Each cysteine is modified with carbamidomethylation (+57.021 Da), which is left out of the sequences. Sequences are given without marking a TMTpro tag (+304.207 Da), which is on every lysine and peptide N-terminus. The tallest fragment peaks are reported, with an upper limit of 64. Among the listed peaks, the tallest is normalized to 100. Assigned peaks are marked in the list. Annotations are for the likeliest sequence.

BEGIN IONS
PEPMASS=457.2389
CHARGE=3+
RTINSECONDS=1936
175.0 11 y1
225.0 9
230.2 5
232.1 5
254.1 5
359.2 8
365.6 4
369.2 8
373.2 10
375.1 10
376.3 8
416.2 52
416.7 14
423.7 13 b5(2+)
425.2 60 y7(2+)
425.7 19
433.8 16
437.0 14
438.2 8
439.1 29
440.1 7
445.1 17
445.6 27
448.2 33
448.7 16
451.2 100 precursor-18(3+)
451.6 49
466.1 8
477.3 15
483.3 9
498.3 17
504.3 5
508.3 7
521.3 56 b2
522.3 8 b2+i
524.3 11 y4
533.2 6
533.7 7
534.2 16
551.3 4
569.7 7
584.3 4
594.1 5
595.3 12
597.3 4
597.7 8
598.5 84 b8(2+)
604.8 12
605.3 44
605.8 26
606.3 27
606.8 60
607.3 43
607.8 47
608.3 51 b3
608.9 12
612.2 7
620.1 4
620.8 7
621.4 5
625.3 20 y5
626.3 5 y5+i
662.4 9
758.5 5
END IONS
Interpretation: TDSHTSYVR, 0.95
Modified residues: only the fixed ones
Molecular formula: C52[13C]7H93N15[15N]2O20
Calculated monoisotopic mass: 1368.6958 Da
Error: -0.7 ppm
Explained intensity: 34%
Bond coverage: 5 of 8
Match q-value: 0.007
Measured neutral mass: 1368.695 Da
Order not fixed by the main ion series: T1-D2, S6-V8

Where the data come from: Taxon: Streptomyces formicae. Conditions of this sample: material: whole-cell biomass; medium: SFM agar; time: 5 days growth. The protease used was trypsin. Acquisition details: instrument Orbitrap Eclipse, fragmentation CID. Fragment tolerance: 0.5 m/z.